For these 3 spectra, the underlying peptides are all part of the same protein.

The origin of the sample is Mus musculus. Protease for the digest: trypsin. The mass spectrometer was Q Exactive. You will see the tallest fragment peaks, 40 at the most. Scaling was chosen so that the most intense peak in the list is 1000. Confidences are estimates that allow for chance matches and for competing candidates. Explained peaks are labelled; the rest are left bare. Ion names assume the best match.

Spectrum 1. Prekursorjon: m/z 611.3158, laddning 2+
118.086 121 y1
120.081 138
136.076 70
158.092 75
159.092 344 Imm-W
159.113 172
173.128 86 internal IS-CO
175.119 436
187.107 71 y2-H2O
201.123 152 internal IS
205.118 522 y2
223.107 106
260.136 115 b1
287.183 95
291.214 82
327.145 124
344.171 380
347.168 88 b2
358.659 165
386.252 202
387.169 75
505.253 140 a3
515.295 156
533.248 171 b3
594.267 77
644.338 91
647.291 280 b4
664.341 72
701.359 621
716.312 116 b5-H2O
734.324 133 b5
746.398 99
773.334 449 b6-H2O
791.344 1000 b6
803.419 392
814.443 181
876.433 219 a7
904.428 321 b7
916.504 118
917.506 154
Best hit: [iTRAQ4plex]-DSWNSGIISV
Conf.: firm

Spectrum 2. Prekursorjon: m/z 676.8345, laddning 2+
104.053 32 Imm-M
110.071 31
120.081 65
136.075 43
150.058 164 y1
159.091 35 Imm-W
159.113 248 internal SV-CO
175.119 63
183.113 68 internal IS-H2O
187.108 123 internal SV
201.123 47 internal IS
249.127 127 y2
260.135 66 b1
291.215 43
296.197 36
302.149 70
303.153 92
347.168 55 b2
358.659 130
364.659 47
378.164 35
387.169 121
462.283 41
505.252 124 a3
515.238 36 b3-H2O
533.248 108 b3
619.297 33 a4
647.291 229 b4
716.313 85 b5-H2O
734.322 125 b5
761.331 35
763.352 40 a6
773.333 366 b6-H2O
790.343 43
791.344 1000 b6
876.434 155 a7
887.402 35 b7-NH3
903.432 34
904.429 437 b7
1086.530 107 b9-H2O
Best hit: [iTRAQ4plex]-DSWNSGIISVM
Conf.: firm

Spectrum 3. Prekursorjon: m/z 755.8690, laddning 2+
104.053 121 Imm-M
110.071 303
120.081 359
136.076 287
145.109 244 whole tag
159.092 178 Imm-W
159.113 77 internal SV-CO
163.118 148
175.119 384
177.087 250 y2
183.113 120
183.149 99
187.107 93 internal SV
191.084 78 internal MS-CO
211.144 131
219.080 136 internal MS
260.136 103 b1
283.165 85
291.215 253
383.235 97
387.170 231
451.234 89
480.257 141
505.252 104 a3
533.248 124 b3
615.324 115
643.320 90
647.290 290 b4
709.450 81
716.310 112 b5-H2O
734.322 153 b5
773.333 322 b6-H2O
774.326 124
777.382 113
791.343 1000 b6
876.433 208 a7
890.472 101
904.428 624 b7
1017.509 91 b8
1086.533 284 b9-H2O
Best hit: [iTRAQ4plex]-DSWNSGIISVMSA
Conf.: firm

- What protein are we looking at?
  MICOS complex subunit MIC13 (Micos13, Q8R404).

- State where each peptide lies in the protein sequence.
  DSWNSGIISV (83-92), DSWNSGIISVM (83-93), DSWNSGIISVMSA (83-95).

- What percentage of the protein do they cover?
  13 of 119 amino acid residues (11%).